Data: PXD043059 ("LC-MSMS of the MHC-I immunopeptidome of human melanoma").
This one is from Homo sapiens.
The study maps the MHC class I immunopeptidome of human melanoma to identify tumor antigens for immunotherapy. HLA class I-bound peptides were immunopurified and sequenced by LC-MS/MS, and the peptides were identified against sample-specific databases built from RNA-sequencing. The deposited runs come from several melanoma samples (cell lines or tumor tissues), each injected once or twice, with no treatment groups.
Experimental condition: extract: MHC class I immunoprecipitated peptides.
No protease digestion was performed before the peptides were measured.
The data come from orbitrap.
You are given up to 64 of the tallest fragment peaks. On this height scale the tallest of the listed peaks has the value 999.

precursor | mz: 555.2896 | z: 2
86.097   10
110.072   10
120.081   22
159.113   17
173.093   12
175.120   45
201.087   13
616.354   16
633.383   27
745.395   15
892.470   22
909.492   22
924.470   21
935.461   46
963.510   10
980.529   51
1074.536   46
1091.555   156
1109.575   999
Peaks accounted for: 1109.575 parent, 980.529 y(8), 935.461 b(8), 175.120 y(1), 633.383 y(5), 120.081 imm. F, 909.492 y(7), 892.470 y(7)-NH3, 616.354 y(5)-NH3, 745.395 y(6)-NH3, 201.087 b(2), 173.093 a(2), 963.510 y(8)-NH3
ID: EAFESSRKR
Probability: 99%
Runners-up: none
Modified residues: none | Bonds covered: 4 of 8 | Species: Homo sapiens | Observed mass: 1108.565 Da